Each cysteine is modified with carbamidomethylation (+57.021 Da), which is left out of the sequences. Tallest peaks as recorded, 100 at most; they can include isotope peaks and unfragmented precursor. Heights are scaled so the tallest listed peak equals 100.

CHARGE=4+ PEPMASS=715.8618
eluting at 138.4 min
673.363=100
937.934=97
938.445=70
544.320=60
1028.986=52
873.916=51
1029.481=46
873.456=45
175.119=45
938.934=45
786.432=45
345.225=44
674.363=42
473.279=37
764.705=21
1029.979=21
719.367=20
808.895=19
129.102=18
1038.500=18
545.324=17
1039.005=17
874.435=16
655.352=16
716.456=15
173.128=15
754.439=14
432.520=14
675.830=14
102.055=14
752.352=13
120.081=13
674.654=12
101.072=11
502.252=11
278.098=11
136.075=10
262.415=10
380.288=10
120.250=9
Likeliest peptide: KQDFDENDILRELEELSLEAQGIR
P(correct): 90%
Molecular formula: C122H198N34O45
Backbone bonds with an ion: 9 of 23
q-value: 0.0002
Taxon: Mus musculus
Measured neutral mass: 2859.418 Da
Residues whose order the peaks leave open: K1-E12, L16-S17, G22-I23
Annotated peaks: 175.12 y1, 345.23 y3, 473.28 y4, 544.32 y5, 673.36 y6, 786.43 y7, 752.35 b12^2, 808.90 b13^2, 937.93 b15^2, 655.35 y6-18, 120.08 b2-18^2, 1028.99 b17-18^2, 101.07 immonium Q, 102.06 immonium E, 545.32 y5 M+1, 674.36 y6 M+1, 1029.48 b17-18^2 M+1, 1029.98 b17-18^2 M+2

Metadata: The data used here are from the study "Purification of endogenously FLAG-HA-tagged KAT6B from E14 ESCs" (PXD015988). Sample origin: Mus musculus. Sample details: strain: E14 embryonic stem cells; material: nuclear extract; genotype: endogenous N-terminal FLAG-HA-tagged Kat6b; treatment: FLAG affinity purification, bait KAT6B; extract: anti-FLAG pull-down eluate, in-gel trypsin digest. Cleaved with trypsin. Fragmentation by HCD; spectra measured on Orbitrap Fusion Lumos.